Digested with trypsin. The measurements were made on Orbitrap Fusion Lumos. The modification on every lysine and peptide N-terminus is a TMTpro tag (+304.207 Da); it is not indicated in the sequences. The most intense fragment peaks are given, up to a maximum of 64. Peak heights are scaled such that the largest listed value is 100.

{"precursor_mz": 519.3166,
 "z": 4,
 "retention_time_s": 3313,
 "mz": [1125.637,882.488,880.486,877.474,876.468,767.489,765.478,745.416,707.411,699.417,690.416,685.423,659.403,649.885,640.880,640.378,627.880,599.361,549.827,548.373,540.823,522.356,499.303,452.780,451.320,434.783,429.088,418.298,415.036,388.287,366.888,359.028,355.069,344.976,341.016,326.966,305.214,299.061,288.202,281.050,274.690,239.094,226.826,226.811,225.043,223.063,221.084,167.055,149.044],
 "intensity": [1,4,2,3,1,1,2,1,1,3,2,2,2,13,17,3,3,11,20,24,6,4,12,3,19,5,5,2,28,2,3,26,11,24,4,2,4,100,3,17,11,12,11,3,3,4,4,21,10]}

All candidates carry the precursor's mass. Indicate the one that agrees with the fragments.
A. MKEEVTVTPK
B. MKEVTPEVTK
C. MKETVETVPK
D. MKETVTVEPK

Selected: D, MKETVTVEPK. Looking at matched b and y ions, we get 5 for A, 4 for B, 7 for C and 9 for D.

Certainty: 0.99
Ions assigned: y2 at 548.37, b4²⁺ at 549.83, y1 at 451.32, b6-H2O²⁺ at 640.88, b6²⁺ at 649.89, b3²⁺ at 499.30, b5²⁺ at 599.36, y2²⁺ at 274.69, b4-H2O²⁺ at 540.82, b2²⁺ at 434.78, whole tag at 305.21, b7²⁺ at 699.42, y3-H2O at 659.40, b7-H2O²⁺ at 690.42